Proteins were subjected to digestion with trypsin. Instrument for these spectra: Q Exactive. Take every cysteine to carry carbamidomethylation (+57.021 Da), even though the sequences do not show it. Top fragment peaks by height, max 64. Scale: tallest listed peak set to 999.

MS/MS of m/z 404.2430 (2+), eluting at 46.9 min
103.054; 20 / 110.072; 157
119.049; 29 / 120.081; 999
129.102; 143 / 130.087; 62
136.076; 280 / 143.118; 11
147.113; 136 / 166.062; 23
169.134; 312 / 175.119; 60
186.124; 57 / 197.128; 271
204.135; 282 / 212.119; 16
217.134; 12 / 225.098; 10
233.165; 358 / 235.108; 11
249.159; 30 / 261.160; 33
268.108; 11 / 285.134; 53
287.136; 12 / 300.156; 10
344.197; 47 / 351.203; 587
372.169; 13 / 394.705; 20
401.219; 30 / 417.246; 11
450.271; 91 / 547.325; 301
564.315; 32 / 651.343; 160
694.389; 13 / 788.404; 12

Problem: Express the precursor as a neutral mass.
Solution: 806.471 Da, the result of (m/z minus 1.00728) times 2.

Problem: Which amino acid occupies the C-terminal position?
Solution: Lysine, written K.

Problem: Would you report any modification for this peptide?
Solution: None.

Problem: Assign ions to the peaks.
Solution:
147.113 → y1
204.135 → y2
351.203 → y3
450.271 → y4
547.325 → y5
694.389 → y6
261.160 → b2
129.102 → y1-H2O
130.087 → y1-NH3
186.124 → y2-H2O
233.165 → a2
169.134 → internal-PV-CO
197.128 → internal-PV
344.197 → internal-FPV
401.219 → internal-PVFG
120.081 → F immonium

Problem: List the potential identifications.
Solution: IFPVFGK 0.99
Probably mixed in: YIFHSFIER, charge 3, m/z 404.55; its peaks: y1 175.119, y3 417.246, y4 564.315, y5 651.343, y6 788.404